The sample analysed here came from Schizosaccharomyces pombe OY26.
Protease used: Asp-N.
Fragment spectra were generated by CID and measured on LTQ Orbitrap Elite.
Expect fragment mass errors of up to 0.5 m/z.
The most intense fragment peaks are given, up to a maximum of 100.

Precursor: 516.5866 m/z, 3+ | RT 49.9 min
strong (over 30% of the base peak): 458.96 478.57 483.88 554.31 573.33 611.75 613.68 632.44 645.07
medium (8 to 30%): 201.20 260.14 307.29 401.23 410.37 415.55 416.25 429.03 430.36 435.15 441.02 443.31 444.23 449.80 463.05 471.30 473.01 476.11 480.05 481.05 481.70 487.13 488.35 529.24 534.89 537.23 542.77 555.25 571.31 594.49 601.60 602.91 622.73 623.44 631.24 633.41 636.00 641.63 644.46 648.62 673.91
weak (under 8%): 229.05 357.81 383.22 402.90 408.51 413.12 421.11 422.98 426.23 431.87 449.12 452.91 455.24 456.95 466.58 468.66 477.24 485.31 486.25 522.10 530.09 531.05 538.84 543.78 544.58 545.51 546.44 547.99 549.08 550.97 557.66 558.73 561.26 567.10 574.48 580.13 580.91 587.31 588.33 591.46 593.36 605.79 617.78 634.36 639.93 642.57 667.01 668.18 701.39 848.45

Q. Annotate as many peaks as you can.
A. 260.14 (y2 +IK), 632.44 (y6), 554.31 (y10++), 622.73 (y11++ +H), 441.02 (b4), 401.23 (b7++ +GRF), 458.96 (b8++ +D), 487.13 (b9++ +G), 645.07 (b12++ +SVE), 471.30 (y4-NH3), 633.41 (y6 M+1)

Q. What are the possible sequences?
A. DSTHGRFDGSVEIK
Probability correct: 99%